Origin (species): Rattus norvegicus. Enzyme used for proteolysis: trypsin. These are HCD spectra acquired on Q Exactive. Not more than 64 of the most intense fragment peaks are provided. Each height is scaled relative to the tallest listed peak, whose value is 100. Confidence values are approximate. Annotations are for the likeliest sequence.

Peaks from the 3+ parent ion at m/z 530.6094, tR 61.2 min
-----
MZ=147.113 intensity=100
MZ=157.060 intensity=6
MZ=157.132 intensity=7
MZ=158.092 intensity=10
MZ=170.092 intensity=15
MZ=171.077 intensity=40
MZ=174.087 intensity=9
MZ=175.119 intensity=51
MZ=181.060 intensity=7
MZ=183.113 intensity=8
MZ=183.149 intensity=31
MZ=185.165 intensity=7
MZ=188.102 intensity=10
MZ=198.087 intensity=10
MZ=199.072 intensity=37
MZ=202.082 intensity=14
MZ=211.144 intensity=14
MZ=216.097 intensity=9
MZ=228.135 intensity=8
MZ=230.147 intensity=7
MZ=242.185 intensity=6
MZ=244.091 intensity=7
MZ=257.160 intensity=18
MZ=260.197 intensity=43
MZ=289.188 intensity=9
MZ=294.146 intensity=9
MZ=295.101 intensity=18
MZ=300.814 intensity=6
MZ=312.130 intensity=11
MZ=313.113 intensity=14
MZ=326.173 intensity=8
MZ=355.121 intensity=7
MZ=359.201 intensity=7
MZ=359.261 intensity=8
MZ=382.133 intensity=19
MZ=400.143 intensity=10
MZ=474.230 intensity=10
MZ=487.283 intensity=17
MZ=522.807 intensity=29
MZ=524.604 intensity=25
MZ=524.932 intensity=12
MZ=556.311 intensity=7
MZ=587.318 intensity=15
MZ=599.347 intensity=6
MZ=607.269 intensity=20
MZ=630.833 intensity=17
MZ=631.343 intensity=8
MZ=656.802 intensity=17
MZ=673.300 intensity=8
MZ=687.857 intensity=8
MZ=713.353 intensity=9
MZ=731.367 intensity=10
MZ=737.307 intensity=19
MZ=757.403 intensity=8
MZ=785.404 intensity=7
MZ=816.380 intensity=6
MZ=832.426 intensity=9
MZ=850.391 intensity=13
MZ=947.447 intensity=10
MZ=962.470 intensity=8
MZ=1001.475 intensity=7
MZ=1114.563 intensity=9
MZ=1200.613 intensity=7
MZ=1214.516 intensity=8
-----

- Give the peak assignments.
  y1	147.113
y2	260.197
b2-NH3	199.072
y9^2+	522.807
prec-H2O^3+	524.604
b11-H2O^2+	607.269
b12-H2O^2+	656.802
y8^2+	487.283
y11^2+	630.833
y10^2+	587.318
b3-NH3	313.113
internal SN	202.082
prec-NH3^3+	524.932
b3-H2O	312.130
b2-H2O	198.087
a2	188.102
y13^2+	731.367
b4-NH3	400.143
b13-H2O^2+	713.353
internal SN-CO	174.087
b2	216.097
b11-NH3	1214.516
y3	359.261
y12^2+	687.857
y2-H2O	242.185
y5-H2O	599.347

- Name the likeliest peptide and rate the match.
  QSNSEASLREEVLK - 0.99